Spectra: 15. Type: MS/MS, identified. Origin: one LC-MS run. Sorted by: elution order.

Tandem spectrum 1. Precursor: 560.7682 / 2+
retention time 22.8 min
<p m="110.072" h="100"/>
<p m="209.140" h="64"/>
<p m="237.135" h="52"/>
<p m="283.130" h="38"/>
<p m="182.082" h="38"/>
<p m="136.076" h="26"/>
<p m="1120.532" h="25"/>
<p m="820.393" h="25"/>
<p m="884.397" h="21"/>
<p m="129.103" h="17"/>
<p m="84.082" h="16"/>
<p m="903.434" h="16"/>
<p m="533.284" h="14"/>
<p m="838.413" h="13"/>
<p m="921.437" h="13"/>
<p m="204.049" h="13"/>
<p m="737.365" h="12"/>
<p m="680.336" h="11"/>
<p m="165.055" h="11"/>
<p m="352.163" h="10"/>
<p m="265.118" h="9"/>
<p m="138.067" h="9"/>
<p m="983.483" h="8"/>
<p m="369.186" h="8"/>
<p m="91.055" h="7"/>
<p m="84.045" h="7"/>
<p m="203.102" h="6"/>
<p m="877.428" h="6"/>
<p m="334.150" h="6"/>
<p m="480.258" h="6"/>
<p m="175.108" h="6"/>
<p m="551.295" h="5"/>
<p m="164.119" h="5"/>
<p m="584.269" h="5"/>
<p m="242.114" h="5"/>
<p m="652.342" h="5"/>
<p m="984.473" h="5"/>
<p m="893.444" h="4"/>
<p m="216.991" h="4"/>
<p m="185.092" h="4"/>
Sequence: HVDKAEGTTY
Match confidence: 0.99
Elemental formula: C48H73N13O18
Theoretical neutral mass: 1119.5197 Da
Species: Homo sapiens
Order not fixed by the main ion series: none
What each peak is:
m/z 84.045: imm E-H2O
m/z 84.082: imm K-NH3
m/z 110.072: imm H
m/z 136.076: imm Y
m/z 175.108: int. TT-CO
m/z 182.082: y1
m/z 185.092: int. TT-H2O
m/z 203.102: int. TT
m/z 209.140: a2
m/z 237.135: b2
m/z 265.118: y2-H2O
m/z 283.130: y2
m/z 334.150: b3-H2O
m/z 352.163: b3
m/z 369.186: b7++
m/z 480.258: b4
m/z 533.284: b5-H2O
m/z 551.295: b5
m/z 652.342: a6
m/z 680.336: b6
m/z 737.365: b7
m/z 820.393: b8-H2O
m/z 838.413: b8
m/z 884.397: y8
m/z 921.437: b9-H2O
m/z 983.483: y9
m/z 1120.532: parent

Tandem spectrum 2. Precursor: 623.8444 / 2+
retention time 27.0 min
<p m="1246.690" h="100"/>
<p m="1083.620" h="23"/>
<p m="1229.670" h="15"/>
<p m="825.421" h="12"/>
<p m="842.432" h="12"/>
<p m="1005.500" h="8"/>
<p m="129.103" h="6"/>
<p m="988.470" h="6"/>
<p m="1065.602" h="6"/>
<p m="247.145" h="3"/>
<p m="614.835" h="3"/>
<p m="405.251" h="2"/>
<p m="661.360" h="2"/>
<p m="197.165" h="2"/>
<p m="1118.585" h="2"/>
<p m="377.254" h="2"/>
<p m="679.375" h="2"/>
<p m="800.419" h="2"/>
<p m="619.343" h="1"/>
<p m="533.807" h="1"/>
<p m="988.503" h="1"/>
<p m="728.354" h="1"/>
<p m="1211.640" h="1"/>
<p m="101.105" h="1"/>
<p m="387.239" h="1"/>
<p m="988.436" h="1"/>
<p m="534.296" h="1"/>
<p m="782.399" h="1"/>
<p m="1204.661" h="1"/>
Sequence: KIYPGHGRRY
Match confidence: 0.90
Elemental formula: C57H87N19O13
Theoretical neutral mass: 1245.6731 Da
Species: Homo sapiens
Order not fixed by the main ion series: P4-R9
What each peak is:
m/z 377.254: a3
m/z 387.239: b3-H2O
m/z 405.251: b3
m/z 614.835: parent-H2O++
m/z 661.360: int. PGHGRR
m/z 728.354: y6-NH3
m/z 825.421: y7-NH3
m/z 842.432: y7
m/z 988.470: y8-NH3
m/z 1005.500: y8
m/z 1065.602: b9
m/z 1118.585: y9

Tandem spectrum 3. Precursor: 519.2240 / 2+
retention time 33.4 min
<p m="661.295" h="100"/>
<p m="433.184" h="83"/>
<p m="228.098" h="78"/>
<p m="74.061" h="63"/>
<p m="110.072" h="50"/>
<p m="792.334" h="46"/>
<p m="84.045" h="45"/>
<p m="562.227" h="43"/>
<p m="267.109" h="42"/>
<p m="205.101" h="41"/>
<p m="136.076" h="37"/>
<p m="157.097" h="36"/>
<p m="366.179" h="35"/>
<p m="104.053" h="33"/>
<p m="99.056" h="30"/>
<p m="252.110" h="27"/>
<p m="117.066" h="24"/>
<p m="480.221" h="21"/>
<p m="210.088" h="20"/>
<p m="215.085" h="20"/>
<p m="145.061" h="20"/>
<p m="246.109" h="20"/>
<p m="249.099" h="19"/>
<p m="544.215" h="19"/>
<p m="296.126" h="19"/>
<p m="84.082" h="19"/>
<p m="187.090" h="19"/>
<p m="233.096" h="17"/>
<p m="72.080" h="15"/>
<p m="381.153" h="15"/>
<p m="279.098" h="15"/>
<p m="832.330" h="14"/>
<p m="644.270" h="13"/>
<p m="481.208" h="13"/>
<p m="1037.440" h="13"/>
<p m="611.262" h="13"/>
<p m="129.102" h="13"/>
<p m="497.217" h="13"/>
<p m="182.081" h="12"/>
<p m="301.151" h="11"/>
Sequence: GSTMVEHNY
Match confidence: 0.99
Elemental formula: C43H64N12O16S
Theoretical neutral mass: 1036.4284 Da
Species: Homo sapiens
Order not fixed by the main ion series: G1-S2
What each peak is:
m/z 72.080: imm V
m/z 74.061: imm T
m/z 84.045: imm E-H2O
m/z 104.053: imm M
m/z 110.072: imm H
m/z 117.066: a2
m/z 136.076: imm Y
m/z 145.061: b2
m/z 182.081: y1
m/z 205.101: int. TM-CO
m/z 215.085: int. TM-H2O
m/z 228.098: b3-H2O
m/z 233.096: int. TM
m/z 246.109: b3
m/z 249.099: int. EH-H2O
m/z 252.110: int. HN
m/z 267.109: int. EH
m/z 279.098: y2-NH3
m/z 296.126: y2
m/z 366.179: int. VEH
m/z 381.153: int. EHN
m/z 433.184: y3
m/z 480.221: int. VEHN
m/z 497.217: int. MVEH
m/z 544.215: y4-H2O
m/z 562.227: y4
m/z 644.270: y5-NH3
m/z 661.295: y5
m/z 792.334: y6
m/z 1037.440: parent

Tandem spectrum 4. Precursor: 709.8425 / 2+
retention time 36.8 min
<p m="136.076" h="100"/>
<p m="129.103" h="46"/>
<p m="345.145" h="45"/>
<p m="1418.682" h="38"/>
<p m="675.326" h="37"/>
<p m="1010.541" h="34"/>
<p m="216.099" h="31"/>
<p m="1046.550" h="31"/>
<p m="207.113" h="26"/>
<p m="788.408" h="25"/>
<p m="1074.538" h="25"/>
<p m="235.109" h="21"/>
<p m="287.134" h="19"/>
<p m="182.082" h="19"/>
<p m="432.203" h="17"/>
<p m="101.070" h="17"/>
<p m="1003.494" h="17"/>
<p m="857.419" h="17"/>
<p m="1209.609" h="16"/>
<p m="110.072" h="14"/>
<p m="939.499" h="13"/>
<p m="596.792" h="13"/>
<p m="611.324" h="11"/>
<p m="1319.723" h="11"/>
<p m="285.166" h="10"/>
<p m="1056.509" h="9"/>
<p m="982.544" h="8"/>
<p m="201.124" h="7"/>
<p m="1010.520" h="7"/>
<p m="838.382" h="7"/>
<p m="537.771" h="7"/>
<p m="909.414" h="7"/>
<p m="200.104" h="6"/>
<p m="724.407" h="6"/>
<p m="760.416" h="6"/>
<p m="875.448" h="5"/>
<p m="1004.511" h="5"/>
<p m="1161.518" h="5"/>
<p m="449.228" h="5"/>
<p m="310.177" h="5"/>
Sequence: RQM(+15.99)KDISQAYY
Match confidence: 0.99
Elemental formula: C61H95N17O20S
Theoretical neutral mass: 1417.6660 Da
Species: Homo sapiens
Order not fixed by the main ion series: R1-Q2, K4-D5
What each peak is:
m/z 101.070: imm Q
m/z 136.076: imm Y
m/z 182.082: y1
m/z 200.104: int. QA
m/z 201.124: int. IS
m/z 207.113: int. AY-CO
m/z 216.099: int. SQ
m/z 235.109: int. AY
m/z 285.166: b2
m/z 287.134: int. SQA
m/z 345.145: y2
m/z 432.203: b3
m/z 537.771: b9++
m/z 611.324: b5-CH4SO
m/z 675.326: b5
m/z 724.407: b6-CH4SO
m/z 760.416: a6
m/z 788.408: b6
m/z 875.448: b7
m/z 939.499: b8-CH4SO
m/z 1003.494: b8
m/z 1010.541: b9-CH4SO
m/z 1046.550: a9
m/z 1074.538: b9
m/z 1418.682: parent

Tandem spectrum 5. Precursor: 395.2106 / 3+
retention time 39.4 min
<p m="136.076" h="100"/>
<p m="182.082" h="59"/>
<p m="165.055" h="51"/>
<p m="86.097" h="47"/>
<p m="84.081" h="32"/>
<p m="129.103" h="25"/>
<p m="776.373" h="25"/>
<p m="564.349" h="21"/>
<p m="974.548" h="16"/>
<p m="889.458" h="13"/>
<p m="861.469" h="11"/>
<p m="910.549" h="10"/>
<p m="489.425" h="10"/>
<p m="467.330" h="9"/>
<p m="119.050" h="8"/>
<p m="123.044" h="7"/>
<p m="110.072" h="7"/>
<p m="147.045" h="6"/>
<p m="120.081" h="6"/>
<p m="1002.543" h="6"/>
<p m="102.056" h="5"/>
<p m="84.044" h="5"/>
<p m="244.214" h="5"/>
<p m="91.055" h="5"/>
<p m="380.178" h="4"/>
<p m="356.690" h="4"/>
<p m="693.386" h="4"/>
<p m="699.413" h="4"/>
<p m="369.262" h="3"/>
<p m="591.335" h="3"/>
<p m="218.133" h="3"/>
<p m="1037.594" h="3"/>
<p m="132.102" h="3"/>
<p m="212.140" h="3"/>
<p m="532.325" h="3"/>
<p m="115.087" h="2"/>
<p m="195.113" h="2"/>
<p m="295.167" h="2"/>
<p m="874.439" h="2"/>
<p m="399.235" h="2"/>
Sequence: KM(+15.99)NTERILY
Match confidence: 0.99
Elemental formula: C51H86N14O16S
Theoretical neutral mass: 1182.6067 Da
Species: Homo sapiens
Order not fixed by the main ion series: K1-E5
What each peak is:
m/z 84.044: imm E-H2O
m/z 84.081: imm K-NH3
m/z 86.097: imm L/I
m/z 102.056: imm E
m/z 136.076: imm Y
m/z 182.082: y1
m/z 212.140: b2-CH4SO
m/z 295.167: y2
m/z 380.178: b6-NH3++
m/z 399.235: int. ERI
m/z 564.349: y4
m/z 776.373: b6
m/z 861.469: a7
m/z 889.458: b7
m/z 974.548: a8
m/z 1002.543: b8

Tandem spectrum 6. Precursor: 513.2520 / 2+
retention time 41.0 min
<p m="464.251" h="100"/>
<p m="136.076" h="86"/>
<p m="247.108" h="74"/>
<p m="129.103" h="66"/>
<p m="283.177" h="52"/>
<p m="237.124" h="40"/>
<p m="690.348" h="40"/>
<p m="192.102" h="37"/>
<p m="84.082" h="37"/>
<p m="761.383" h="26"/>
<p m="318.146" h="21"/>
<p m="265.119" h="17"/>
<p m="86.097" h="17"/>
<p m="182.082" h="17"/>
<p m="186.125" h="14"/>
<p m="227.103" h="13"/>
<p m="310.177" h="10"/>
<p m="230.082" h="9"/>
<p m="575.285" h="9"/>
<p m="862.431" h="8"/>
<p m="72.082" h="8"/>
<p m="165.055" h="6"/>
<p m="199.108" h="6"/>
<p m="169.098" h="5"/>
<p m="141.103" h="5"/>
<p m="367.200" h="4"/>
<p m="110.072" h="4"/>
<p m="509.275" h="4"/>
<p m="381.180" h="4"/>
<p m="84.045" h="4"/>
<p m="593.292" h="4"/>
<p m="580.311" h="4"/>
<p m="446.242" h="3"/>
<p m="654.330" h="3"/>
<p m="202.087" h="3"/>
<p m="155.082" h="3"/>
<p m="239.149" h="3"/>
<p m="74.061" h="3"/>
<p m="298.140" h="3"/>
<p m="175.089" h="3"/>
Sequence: YTAPEPGKY
Match confidence: 0.99
Elemental formula: C48H68N10O15
Theoretical neutral mass: 1024.4866 Da
Species: Homo sapiens
Order not fixed by the main ion series: none
What each peak is:
m/z 74.061: imm T
m/z 84.045: imm E-H2O
m/z 84.082: imm K-NH3
m/z 136.076: imm Y
m/z 141.103: int. AP-CO
m/z 155.082: int. PG
m/z 169.098: int. AP
m/z 182.082: y1
m/z 186.125: int. GK
m/z 199.108: int. PE-CO
m/z 227.103: int. PE
m/z 237.124: a2
m/z 247.108: b2-H2O
m/z 265.119: b2
m/z 283.177: int. PGK
m/z 298.140: int. APE
m/z 310.177: y2
m/z 318.146: b3-H2O
m/z 367.200: y3
m/z 381.180: int. PEPG
m/z 446.242: y4-H2O
m/z 464.251: y4
m/z 509.275: int. PEPGK
m/z 575.285: y5-H2O
m/z 593.292: y5
m/z 690.348: y6
m/z 761.383: y7
m/z 862.431: y8

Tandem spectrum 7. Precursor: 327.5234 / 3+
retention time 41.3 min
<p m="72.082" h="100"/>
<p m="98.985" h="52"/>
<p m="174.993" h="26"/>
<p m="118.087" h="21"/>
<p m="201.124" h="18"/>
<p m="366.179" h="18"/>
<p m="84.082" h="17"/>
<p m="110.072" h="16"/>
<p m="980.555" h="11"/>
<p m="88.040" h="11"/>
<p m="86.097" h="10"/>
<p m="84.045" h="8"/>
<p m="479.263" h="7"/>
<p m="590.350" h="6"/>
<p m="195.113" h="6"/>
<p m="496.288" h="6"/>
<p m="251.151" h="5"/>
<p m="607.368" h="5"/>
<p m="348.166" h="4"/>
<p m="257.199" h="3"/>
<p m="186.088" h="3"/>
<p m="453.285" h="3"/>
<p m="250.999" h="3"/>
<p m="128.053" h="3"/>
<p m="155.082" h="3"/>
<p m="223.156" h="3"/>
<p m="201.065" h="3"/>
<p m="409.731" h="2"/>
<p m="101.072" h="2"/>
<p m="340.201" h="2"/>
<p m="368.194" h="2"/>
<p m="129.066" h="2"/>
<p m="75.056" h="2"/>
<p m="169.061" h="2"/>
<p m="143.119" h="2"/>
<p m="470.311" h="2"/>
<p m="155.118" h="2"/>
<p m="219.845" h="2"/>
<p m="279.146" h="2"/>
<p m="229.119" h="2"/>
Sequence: DLHLKGQAV
Match confidence: 0.99
Elemental formula: C43H73N13O13
Theoretical neutral mass: 979.5451 Da
Species: Homo sapiens
Order not fixed by the main ion series: D1-L2, K5-A8
What each peak is:
m/z 72.082: imm V
m/z 84.045: imm Q-NH3
m/z 84.082: imm K-NH3
m/z 86.097: imm L/I
m/z 88.040: a1
m/z 101.072: imm Q
m/z 110.072: imm H
m/z 118.087: y1
m/z 186.088: int. GQ
m/z 201.124: a2
m/z 223.156: int. LH-CO
m/z 229.119: b2
m/z 251.151: int. LH
m/z 348.166: b3-H2O
m/z 366.179: b3
m/z 479.263: b4
m/z 980.555: parent

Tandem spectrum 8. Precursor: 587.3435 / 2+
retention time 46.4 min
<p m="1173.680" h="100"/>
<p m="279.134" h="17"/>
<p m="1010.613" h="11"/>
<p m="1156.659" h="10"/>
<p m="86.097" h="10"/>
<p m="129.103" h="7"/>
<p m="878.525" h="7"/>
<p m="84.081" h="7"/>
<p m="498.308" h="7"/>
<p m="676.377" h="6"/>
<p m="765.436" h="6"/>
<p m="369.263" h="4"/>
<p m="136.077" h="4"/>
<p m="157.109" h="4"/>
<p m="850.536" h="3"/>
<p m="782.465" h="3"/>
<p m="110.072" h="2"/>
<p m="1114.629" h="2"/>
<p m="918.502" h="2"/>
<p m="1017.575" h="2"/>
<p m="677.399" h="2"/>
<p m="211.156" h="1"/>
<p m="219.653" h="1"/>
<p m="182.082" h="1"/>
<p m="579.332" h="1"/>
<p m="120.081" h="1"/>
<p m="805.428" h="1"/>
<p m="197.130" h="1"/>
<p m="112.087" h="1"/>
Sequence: RVIEQRIPY
Match confidence: 0.99
Elemental formula: C53H88N16O14
Theoretical neutral mass: 1172.6666 Da
Species: Homo sapiens
Order not fixed by the main ion series: Q5-R6
What each peak is:
m/z 86.097: imm L/I
m/z 112.087: imm R-NH3
m/z 136.077: imm Y
m/z 182.082: y1
m/z 279.134: y2
m/z 369.263: b3
m/z 498.308: b4
m/z 676.377: y5
m/z 765.436: b6-NH3
m/z 782.465: b6
m/z 805.428: y6
m/z 878.525: b7-NH3
m/z 918.502: y7
m/z 1017.575: y8
m/z 1173.680: parent

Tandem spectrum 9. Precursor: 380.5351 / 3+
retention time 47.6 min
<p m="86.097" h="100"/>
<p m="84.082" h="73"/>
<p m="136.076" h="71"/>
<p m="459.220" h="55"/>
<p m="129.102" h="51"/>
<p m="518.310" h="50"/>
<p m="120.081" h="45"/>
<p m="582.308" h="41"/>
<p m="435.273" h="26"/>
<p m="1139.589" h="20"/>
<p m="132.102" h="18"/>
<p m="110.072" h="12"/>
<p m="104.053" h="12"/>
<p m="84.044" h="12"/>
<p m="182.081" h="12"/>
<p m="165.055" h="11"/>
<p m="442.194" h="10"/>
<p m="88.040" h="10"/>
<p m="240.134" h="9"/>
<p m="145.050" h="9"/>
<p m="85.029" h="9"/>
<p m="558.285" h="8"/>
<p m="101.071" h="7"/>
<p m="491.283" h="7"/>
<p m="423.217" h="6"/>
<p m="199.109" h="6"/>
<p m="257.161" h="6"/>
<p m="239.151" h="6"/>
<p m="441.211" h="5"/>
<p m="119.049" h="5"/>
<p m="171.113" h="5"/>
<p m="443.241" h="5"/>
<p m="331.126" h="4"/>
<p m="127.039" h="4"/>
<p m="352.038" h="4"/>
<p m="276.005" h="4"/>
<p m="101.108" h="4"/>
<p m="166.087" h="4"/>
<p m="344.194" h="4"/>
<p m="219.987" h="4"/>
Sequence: KQSDVM(+15.99)RFL
Match confidence: 0.99
Elemental formula: C49H82N14O15S
Theoretical neutral mass: 1138.5805 Da
Species: Homo sapiens
Order not fixed by the main ion series: K1-Q2, R7-F8
What each peak is:
m/z 84.044: imm Q-NH3
m/z 84.082: imm K-NH3
m/z 86.097: imm L/I
m/z 88.040: imm D
m/z 101.071: imm Q
m/z 101.108: a1
m/z 104.053: imm M
m/z 120.081: imm F
m/z 132.102: y1
m/z 239.151: b2-H2O
m/z 240.134: b2-NH3
m/z 257.161: b2
m/z 331.126: int. QSD
m/z 344.194: b3
m/z 435.273: y3
m/z 441.211: b4-H2O
m/z 442.194: b4-NH3
m/z 459.220: b4
m/z 518.310: y4-CH4SO
m/z 558.285: b5
m/z 582.308: y4
m/z 1139.589: parent

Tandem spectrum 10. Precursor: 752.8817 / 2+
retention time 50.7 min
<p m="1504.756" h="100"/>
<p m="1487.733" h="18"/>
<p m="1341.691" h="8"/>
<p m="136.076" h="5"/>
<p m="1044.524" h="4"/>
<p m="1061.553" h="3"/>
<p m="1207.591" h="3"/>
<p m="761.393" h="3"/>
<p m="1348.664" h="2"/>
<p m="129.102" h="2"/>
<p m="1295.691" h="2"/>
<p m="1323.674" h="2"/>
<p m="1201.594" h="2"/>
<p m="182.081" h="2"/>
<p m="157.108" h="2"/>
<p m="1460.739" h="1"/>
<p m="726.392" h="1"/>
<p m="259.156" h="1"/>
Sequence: RFINTESGRYVY
Match confidence: 0.90
Elemental formula: C68H101N19O20
Theoretical neutral mass: 1503.7470 Da
Species: Homo sapiens
Order not fixed by the main ion series: I3-E6, S7-R9, Y10-V11
What each peak is:
m/z 136.076: imm Y
m/z 182.081: y1
m/z 761.393: b6
m/z 1044.524: b9-NH3
m/z 1061.553: b9
m/z 1201.594: y10
m/z 1207.591: b10-NH3
m/z 1295.691: a11
m/z 1323.674: b11
m/z 1348.664: y11
m/z 1504.756: parent

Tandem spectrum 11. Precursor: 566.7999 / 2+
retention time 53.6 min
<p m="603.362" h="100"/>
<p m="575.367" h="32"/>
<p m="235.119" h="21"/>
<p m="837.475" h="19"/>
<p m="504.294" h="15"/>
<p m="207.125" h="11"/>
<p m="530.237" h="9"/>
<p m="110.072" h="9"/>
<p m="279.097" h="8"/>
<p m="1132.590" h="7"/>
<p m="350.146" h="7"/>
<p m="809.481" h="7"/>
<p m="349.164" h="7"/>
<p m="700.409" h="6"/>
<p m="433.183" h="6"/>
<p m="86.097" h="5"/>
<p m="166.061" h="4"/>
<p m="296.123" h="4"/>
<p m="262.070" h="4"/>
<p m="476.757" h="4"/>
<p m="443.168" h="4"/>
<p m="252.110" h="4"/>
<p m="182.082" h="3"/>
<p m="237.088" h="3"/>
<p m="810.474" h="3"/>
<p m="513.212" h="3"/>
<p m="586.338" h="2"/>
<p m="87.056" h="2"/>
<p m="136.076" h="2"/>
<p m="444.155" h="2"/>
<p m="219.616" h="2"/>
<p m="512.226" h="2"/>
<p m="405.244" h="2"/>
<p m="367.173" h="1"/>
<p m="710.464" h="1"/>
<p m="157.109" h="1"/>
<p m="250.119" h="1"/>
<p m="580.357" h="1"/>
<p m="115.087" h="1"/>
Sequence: RFSLVPHNY
Match confidence: 0.99
Elemental formula: C53H77N15O13
Theoretical neutral mass: 1131.5825 Da
Species: Homo sapiens
Order not fixed by the main ion series: R1-L4
What each peak is:
m/z 86.097: imm L/I
m/z 87.056: imm N
m/z 110.072: imm H
m/z 136.076: imm Y
m/z 182.082: y1
m/z 207.125: int. PH-CO
m/z 235.119: int. PH
m/z 252.110: int. HN
m/z 279.097: y2-NH3
m/z 296.123: y2
m/z 349.164: int. PHN
m/z 433.183: y3
m/z 504.294: b4
m/z 512.226: y4-H2O
m/z 513.212: y4-NH3
m/z 530.237: y4
m/z 575.367: a5
m/z 586.338: b5-NH3
m/z 603.362: b5
m/z 700.409: b6
m/z 809.481: a7
m/z 837.475: b7
m/z 1132.590: parent

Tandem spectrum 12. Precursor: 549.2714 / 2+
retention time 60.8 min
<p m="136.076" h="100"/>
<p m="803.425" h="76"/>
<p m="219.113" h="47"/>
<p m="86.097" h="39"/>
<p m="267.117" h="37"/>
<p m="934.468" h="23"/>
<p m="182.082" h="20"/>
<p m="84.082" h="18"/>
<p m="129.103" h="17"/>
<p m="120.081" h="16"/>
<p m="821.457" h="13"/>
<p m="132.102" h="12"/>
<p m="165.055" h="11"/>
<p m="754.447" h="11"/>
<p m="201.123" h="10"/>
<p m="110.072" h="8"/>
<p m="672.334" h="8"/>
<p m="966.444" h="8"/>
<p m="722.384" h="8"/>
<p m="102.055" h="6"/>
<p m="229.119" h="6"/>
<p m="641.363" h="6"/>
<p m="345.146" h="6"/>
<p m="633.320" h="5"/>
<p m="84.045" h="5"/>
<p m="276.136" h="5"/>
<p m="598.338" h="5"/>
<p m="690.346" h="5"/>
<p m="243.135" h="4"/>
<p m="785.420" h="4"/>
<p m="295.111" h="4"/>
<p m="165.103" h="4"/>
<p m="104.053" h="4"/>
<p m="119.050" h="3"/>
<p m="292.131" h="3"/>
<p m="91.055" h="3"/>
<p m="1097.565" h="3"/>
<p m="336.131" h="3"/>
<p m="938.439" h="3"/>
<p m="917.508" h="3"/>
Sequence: YMGIRDTEL
Match confidence: 0.99
Elemental formula: C47H76N12O16S
Theoretical neutral mass: 1096.5223 Da
Species: Homo sapiens
Order not fixed by the main ion series: G3-I4, R5-E8
What each peak is:
m/z 84.045: imm E-H2O
m/z 86.097: imm L/I
m/z 102.055: imm E
m/z 104.053: imm M
m/z 132.102: y1
m/z 136.076: imm Y
m/z 243.135: y2-H2O
m/z 267.117: a2
m/z 295.111: b2
m/z 633.320: y5
m/z 785.420: y7-H2O
m/z 803.425: y7
m/z 934.468: y8
m/z 938.439: a8
m/z 966.444: b8

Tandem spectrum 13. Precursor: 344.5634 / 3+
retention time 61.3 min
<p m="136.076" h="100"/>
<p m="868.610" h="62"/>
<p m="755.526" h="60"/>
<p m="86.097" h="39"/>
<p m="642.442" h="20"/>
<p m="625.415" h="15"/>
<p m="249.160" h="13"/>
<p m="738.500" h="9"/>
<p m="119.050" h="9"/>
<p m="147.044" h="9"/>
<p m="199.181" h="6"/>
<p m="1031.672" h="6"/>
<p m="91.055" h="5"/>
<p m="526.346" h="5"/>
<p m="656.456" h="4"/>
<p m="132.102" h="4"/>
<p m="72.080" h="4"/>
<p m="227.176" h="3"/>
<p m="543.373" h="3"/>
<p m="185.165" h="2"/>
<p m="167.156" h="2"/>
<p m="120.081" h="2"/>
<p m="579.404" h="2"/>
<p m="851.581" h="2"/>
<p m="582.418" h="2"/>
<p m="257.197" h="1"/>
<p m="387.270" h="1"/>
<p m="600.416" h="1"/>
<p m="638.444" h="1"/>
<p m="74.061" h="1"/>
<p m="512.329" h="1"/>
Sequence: YLLVRRVL
Match confidence: 0.99
Elemental formula: C49H86N14O10
Theoretical neutral mass: 1030.6651 Da
Species: Homo sapiens
Order not fixed by the main ion series: R6-V7
What each peak is:
m/z 72.080: imm V
m/z 86.097: imm L/I
m/z 132.102: y1
m/z 136.076: imm Y
m/z 199.181: int. LL-CO
m/z 227.176: int. LL
m/z 249.160: a2
m/z 387.270: y3
m/z 526.346: y4-NH3
m/z 543.373: y4
m/z 625.415: y5-NH3
m/z 642.442: y5
m/z 738.500: y6-NH3
m/z 755.526: y6
m/z 851.581: y7-NH3
m/z 868.610: y7
m/z 1031.672: parent

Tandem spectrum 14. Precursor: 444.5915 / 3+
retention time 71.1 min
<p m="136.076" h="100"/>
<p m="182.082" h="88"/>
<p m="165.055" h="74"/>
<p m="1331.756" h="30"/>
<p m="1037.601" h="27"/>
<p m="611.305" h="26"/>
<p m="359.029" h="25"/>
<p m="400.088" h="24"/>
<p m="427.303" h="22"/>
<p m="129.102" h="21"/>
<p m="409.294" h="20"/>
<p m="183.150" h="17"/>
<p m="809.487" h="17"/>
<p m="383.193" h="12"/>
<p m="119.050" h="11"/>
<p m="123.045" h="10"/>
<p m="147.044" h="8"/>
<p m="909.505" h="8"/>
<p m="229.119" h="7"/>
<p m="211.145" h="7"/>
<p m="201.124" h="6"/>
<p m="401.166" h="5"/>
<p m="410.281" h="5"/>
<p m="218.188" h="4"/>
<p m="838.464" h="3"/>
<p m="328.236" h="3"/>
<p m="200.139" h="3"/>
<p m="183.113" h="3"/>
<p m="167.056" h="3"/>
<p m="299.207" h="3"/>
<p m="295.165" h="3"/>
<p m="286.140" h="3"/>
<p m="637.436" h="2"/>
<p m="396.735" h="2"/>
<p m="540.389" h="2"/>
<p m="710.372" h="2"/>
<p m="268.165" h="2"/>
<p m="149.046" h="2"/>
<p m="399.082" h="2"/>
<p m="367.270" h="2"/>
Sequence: KAKVPLGDLDLY
Match confidence: 0.99
Elemental formula: C62H102N14O18
Theoretical neutral mass: 1330.7497 Da
Species: Homo sapiens
Order not fixed by the main ion series: K1-A2, P5-L6, G7-D8, L9-D10
What each peak is:
m/z 136.076: imm Y
m/z 182.082: y1
m/z 183.113: b2-NH3
m/z 183.150: int. PL-CO
m/z 200.139: b2
m/z 201.124: int. DL-CO
m/z 211.145: int. PL
m/z 229.119: int. DL
m/z 268.165: int. PLG
m/z 286.140: int. LGD
m/z 295.165: y2
m/z 299.207: int. AKV
m/z 328.236: b3
m/z 383.193: int. PLGD
m/z 396.735: b8-NH3++
m/z 401.166: int. GDLD
m/z 409.294: b4-H2O
m/z 410.281: b4-NH3
m/z 427.303: b4
m/z 611.305: int. PLGDLD
m/z 637.436: b6
m/z 809.487: b8
m/z 1037.601: b10
m/z 1331.756: parent

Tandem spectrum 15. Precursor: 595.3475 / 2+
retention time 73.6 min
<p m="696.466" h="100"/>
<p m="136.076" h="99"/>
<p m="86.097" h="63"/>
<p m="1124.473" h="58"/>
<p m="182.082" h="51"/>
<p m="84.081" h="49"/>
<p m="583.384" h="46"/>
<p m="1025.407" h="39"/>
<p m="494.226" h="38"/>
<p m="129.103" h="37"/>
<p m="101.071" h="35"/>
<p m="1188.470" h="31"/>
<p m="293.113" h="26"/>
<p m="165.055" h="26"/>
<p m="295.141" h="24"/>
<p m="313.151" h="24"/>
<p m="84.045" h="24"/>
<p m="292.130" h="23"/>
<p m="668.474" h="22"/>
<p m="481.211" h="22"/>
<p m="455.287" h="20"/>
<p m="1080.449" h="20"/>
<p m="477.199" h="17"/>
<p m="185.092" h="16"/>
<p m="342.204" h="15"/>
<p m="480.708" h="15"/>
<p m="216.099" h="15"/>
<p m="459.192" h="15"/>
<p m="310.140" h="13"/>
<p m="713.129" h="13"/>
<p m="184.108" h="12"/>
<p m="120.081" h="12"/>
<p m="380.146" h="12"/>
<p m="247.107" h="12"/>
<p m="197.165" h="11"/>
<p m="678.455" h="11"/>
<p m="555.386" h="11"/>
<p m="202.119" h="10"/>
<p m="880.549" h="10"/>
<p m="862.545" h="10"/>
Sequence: KLLEVIPSQY
Match confidence: 0.90
Elemental formula: C56H92N12O16
Theoretical neutral mass: 1188.6754 Da
Species: Homo sapiens
Order not fixed by the main ion series: K1-V5, P7-S8
What each peak is:
m/z 84.045: imm E-H2O
m/z 84.081: imm K-NH3
m/z 86.097: imm L/I
m/z 101.071: imm Q
m/z 136.076: imm Y
m/z 182.082: y1
m/z 185.092: int. PS
m/z 216.099: int. SQ
m/z 292.130: y2-H2O
m/z 293.113: y2-NH3
m/z 295.141: int. PSQ-H2O
m/z 310.140: y2
m/z 313.151: int. PSQ
m/z 342.204: int. LEV
m/z 380.146: y3-NH3
m/z 455.287: int. LLEV
m/z 477.199: y4-NH3
m/z 494.226: y4
m/z 555.386: a5
m/z 583.384: b5
m/z 668.474: a6
m/z 678.455: b6-H2O
m/z 696.466: b6
m/z 862.545: b8-H2O
m/z 880.549: b8

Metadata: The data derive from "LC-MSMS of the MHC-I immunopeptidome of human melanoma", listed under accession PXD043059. Source organism: Homo sapiens. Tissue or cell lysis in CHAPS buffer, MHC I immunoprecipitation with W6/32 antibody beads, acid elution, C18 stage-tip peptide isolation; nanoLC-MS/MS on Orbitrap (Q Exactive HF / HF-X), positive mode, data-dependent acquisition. The sample: extract: MHC class I immunoprecipitated peptides. Protease treatment was omitted before the peptides were measured.